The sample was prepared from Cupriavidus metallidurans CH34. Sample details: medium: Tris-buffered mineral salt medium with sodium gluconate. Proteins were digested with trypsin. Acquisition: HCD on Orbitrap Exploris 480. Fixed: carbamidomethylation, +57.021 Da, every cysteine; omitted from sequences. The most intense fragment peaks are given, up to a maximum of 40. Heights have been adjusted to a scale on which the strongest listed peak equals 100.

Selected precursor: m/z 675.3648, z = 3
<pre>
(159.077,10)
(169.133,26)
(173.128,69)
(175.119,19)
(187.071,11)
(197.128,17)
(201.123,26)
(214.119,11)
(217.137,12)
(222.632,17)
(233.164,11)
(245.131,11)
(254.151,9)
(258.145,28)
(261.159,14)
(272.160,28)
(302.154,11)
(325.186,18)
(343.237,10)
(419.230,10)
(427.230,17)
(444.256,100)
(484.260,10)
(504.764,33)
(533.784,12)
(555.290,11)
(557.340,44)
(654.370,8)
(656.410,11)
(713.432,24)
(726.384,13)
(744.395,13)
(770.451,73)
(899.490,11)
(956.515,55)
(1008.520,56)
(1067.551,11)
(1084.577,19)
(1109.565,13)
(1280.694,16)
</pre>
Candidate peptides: {"TVGIMLEPVQGEGGVIPATR": "99%"}
Formula: C88H150N24O28S
Error: -2.3 ppm
Backbone bonds with an ion: 12 of 19
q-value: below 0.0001
Source protein: Acetylornithine aminotransferase (argD, Q1LJE1)
Protein positions: 180-199
Protein's organism: Cupriavidus metallidurans
Observed mass: 2023.073 Da
Order taken from the database: T1-V2, I4-E7, P8-V9, P17-T19
Identified fragments: 175.119 = y_1 +R | 444.256 = y_4 +PAT | 222.632 = y_4++ | 557.340 = y_5 +I | 656.410 = y_6 +V | 713.432 = y_7 +G | 770.451 = y_8 +G | 899.490 = y_9 +E | 956.515 = y_10 +G | 1084.577 = y_11 +Q | 1280.694 = y_13 +PV | 201.123 = b_2 +TV | 258.145 = b_3 +G | 744.395 = b_7 | 427.230 = y_4-NH3 | 214.119 = y_4-NH3++ | 1067.551 = y_11-NH3 | 533.784 = y_11-H2O++ | 484.260 = b_5-H2O | 726.384 = b_7-H2O | 173.128 = a_2 | 169.133 = int(PV-CO) | 187.071 = int(GE) | 197.128 = int(PV) | 217.137 = int(IM-CO) | 245.131 = int(IM) | 302.154 = int(GIM) | 325.186 = int(PVQ)
Further peaks fit a co-eluting peptide: SAIFIVATLTPGAEHAATVR (3+), giving 159.077 = b_2 | 272.160 = b_3 | 419.230 = b_4 | 654.370 = y_6 | 1008.520 = y_10 | 1109.565 = y_11